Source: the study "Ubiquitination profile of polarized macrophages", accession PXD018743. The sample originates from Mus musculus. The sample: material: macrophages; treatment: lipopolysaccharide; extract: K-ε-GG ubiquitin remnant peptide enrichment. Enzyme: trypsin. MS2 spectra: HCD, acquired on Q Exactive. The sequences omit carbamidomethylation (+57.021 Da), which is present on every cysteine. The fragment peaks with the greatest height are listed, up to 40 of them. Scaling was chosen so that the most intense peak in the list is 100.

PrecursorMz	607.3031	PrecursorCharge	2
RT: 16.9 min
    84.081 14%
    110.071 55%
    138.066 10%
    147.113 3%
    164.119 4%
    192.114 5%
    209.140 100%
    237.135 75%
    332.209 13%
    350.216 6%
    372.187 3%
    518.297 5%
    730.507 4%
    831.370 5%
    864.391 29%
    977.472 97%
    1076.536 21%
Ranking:
  HVIGCEK(gg)EK: 95%
Chemical formula: C50H84N16O17S; Monoisotopic mass: 1212.5921 Da; Precursor error: -0.4 ppm; Explained intensity: 94%; Bonds covered: 5 of 8; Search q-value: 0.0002; Order taken from the database: G4-E6, K7-E8
Fragment matches:
y(1): 147.113
y(3): 518.297
y(6): 864.391
y(7): 977.472
y(8): 1076.536
b(2): 237.135
b(3): 350.216
b(3)-H2O: 332.209
a(2): 209.140
EK(gg) internal: 372.187
imm K-NH3: 84.081
imm H: 110.071